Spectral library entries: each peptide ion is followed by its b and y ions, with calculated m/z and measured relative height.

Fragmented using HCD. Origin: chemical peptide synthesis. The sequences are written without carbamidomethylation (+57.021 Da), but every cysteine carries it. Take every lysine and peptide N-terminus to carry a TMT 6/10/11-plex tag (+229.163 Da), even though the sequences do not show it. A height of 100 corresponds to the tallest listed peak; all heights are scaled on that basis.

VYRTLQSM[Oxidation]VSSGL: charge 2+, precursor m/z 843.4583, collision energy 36
132.102|36 (y1)
189.123|88 (y2)
276.155|36 (y3)
329.239|46 (b1)
363.187|21 (y4)
462.256|4 (y5)
492.302|13 (b2)
495.800|40 (b6++)
539.316|88 (b7++)
612.834|100 (b8++)
662.368|27 (b9++)
705.884|34 (b10++)
749.400|15 (b11++)
777.911|9 (b12++)
862.535|15 (b5)
990.593|21 (b6)
1077.625|18 (b7)
1224.661|7 (b8)
1357.678|1 (y12)

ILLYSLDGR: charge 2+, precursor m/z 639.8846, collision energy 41
175.119|13 (y1)
232.140|100 (y2)
343.254|32 (b1)
347.167|3 (y3)
456.338|33 (b2)
460.251|2 (y4)
547.283|4 (y5)
569.422|30 (b3)
710.347|7 (y6)
732.486|14 (b4)
819.518|11 (b5)
823.431|8 (y7)
936.515|14 (y8)
1047.629|6 (b7)

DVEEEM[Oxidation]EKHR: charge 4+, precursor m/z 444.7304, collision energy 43
156.593|2 (y2++)
175.119|24 (y1)
312.178|7 (y2)
335.222|11 (y3++)
345.197|100 (b1)
399.743|11 (y4++)
444.266|46 (b2)
473.261|4 (y5++)
537.782|3 (y6++)
573.308|24 (b3)
602.303|1 (y7++)
702.351|6 (b4)
831.393|1 (b5)

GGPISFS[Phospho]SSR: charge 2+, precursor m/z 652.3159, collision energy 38
175.119|100 (y1)
262.151|17 (y2)
287.192|44 (b1)
344.213|60 (b2)
349.183|32 (y3)
441.266|16 (b3)
554.350|86 (b4)
641.382|65 (b5)
788.450|8 (b6)

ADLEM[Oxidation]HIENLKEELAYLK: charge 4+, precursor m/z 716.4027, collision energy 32
301.207|3 (b1)
326.715|2 (y3++)
376.276|42 (y1)
416.234|12 (b2)
471.731|42 (b6++)
489.360|27 (y2)
528.273|22 (b7++)
529.318|2 (b3)
590.327|9 (b11+++)
592.795|11 (b8++)
633.341|8 (b12+++)
649.816|5 (b9++)
652.423|30 (y3)
658.361|23 (b4)
676.356|28 (b13+++)
686.738|10 (y13+++)
706.358|7 (b10++)
714.050|25 (b14+++)
723.460|26 (y4)
726.447|14 (y8++)
735.750|12 (y14+++)
737.729|34 (b15+++)
782.989|6 (y9++)
792.084|9 (b16+++)
805.396|19 (b5)
816.459|9 (y16+++)
829.778|6 (b17+++)
840.011|25 (y10++)
904.532|100 (y11++)
942.455|7 (b6)
961.074|41 (y12++)
1029.604|6 (y13++)
1070.572|3 (b14++)
1094.630|6 (y7)

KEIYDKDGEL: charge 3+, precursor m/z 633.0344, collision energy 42
132.102|11 (y1)
294.218|15 (b1++)
358.739|100 (b2++)
415.281|29 (b3++)
496.813|13 (b4++)
554.326|80 (b5++)
587.428|9 (b1)
716.471|15 (b2)
790.451|39 (y5)
829.555|6 (b3)
905.478|11 (y6)
992.618|4 (b4)
1068.541|13 (y7)
1107.645|15 (b5)
1181.625|6 (y8)
1310.668|5 (y9)

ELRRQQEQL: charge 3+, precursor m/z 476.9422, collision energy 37
132.102|53 (y1)
260.160|6 (y2)
314.703|18 (b3++)
359.213|94 (b1)
392.753|24 (b4++)
456.782|71 (b5++)
472.297|12 (b2)
479.265|71 (y7++)
520.812|12 (b6++)
535.807|82 (y8++)
585.333|100 (b7++)
649.362|12 (b8++)